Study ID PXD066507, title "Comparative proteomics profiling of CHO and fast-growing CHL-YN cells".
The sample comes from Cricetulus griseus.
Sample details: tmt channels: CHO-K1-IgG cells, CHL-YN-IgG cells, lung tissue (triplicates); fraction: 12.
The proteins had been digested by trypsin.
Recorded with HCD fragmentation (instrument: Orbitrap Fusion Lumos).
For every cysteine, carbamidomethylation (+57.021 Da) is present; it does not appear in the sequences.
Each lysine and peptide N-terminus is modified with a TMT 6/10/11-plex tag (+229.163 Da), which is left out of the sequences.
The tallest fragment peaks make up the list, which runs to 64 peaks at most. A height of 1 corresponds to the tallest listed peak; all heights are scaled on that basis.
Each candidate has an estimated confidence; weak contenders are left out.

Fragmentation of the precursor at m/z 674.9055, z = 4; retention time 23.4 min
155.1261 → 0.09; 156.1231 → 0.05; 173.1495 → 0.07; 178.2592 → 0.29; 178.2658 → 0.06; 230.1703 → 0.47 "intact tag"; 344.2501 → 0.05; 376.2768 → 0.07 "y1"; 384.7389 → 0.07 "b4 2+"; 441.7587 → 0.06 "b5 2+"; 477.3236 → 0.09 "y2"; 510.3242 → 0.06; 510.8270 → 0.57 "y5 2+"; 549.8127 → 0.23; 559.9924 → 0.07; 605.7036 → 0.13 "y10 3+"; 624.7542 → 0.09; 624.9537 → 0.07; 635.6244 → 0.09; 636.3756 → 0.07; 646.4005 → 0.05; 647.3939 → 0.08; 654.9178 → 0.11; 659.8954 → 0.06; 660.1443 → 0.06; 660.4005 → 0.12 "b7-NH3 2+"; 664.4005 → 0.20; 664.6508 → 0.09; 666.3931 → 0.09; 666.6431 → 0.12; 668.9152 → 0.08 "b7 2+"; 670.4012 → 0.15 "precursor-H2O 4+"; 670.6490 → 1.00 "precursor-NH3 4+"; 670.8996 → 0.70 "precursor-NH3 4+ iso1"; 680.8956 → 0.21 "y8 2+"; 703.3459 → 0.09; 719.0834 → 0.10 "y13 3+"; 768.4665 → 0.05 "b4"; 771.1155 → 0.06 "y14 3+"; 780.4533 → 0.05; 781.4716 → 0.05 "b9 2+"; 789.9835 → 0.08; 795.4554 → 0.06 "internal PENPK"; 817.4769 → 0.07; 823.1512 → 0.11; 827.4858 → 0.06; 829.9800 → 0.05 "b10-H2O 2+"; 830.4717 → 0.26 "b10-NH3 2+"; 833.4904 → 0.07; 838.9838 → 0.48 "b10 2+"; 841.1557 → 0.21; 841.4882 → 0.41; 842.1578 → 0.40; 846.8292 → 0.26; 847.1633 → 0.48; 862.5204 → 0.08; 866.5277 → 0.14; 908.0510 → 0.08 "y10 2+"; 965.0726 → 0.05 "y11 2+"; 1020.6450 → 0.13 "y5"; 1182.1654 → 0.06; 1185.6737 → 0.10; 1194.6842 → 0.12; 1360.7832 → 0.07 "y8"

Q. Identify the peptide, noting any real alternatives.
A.
- RRPENPKPQDGKETK - near certain, 99%

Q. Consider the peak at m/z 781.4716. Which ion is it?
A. The signal at m/z 781.4716 corresponds to b9 2+, namely the first 9 residues (RRPENPKPQ), charge 2+.

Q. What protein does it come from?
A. Y box protein 1 (Ybx1, A0A8C2LH34), residues 288 to 302; the same sequence is also encoded elsewhere (other genes: 1).

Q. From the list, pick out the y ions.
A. y1, y2, y5, y8, y10, y11, y13 and y14.